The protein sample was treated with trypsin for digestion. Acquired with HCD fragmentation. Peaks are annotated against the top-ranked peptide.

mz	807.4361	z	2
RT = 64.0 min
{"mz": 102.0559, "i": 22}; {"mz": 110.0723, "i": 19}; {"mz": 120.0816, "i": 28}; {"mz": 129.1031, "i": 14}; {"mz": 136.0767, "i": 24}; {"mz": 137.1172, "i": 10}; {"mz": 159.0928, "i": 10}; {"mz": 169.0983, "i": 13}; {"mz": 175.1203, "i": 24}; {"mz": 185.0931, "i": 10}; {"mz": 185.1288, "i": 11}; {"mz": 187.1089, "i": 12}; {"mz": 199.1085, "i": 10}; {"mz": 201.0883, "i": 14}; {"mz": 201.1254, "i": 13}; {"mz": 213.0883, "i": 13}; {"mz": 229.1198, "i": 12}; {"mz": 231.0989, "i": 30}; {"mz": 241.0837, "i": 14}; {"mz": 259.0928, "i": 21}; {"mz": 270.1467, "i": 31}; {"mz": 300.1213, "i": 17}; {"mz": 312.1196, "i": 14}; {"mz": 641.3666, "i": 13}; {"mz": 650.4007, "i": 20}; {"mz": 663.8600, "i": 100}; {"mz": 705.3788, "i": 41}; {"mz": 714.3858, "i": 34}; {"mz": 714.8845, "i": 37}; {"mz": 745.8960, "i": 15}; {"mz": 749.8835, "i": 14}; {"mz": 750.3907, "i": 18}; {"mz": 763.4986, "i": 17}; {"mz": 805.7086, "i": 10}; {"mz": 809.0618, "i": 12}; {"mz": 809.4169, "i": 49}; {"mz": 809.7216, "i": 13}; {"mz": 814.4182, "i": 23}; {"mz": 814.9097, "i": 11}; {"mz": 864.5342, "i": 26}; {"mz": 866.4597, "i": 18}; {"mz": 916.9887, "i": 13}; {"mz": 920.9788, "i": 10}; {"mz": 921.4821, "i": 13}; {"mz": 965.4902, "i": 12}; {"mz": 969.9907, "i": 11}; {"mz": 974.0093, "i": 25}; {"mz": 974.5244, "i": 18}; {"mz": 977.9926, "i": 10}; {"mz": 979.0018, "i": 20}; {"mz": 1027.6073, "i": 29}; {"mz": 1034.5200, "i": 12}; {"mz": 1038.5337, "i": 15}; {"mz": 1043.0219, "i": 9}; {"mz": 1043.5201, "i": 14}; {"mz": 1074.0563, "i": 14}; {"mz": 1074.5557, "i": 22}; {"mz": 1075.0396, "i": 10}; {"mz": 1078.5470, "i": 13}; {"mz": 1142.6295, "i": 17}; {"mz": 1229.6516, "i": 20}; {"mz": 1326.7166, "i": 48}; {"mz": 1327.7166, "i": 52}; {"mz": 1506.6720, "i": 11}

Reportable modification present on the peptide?
None.

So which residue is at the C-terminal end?
Arginine, i.e. R.

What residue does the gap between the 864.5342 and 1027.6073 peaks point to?
The residue matching the gap of 163.0731 is tyrosine (Y), residue mass 163.0633.

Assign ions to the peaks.
y1 +R at 175.12, y5 at 650.40, y7 +TL at 864.53, y8 +Y at 1027.61, y9 +D at 1142.63, y10 +S at 1229.65, y11 +P at 1326.72, y11++ at 663.86, y12++ +T at 714.39, b2 +VS at 187.11, y12-H2O++ at 705.38, b2-H2O at 169.10, b3-H2O at 270.15, internal-PSD at 300.12, imm F at 120.08, imm Y at 136.08, y12++ isotope at 714.88, y11 isotope at 1327.72

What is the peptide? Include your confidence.
VSTPSDYTLSFLKR - 99%

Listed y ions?
y1, y5, y7, y8, y9, y10, y11 and y12.

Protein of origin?
Menin (MEN1, O00255), residues 592 to 605.

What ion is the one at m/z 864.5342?
The ion observed at m/z 864.5342 is y7. It represents the last 7 residues (TLSFLKR), charge 1+.

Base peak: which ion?
At m/z 663.8600 the ion is y11++, which denotes the last 11 residues (PSDYTLSFLKR), charge 2+.